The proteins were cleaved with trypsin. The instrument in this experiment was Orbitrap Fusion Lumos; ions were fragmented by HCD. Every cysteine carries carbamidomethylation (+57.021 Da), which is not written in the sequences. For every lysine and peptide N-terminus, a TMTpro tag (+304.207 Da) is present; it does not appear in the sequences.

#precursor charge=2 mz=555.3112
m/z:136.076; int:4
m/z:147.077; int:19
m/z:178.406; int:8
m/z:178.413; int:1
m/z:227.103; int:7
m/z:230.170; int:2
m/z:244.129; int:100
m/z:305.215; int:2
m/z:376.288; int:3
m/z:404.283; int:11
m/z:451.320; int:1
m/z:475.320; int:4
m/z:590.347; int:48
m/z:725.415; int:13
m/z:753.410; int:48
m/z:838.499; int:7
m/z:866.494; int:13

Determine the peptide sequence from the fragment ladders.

Precursor m/z = 555.3112, charge = 2+, neutral mass = 1108.608 Da.

Series: b; read from: N-terminus; start: a proton (1.007):
b1 404.283: +403.276 = V with the terminal +304.21
b2 475.320: +71.037 = A
b3 590.347: +115.027 = D
b4 753.410: +163.063 = Y
b5 866.494: +113.084 = L/I
What remains between the final b ion and the whole peptide (MH+, less water)? 225.11 = perhaps P + Q (order unknown)

These steps get as far as VADYL[gap 225.11], leaving the gaps open. L = Leu or Ile.

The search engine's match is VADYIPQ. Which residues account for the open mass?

- PQ: calculated 225.111, observed 225.11
Calculated mass 1108.609 Da; observed 1108.608 Da.

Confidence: 0.99
Marked peaks:
y2: 244.129
b4: 753.410
b3: 590.347
y1: 147.077
b5: 866.494
a4: 725.415
b1: 404.283
y2-NH3: 227.103
a5: 838.499
b2: 475.320
immonium Y: 136.076
a1: 376.288
whole tag: 305.215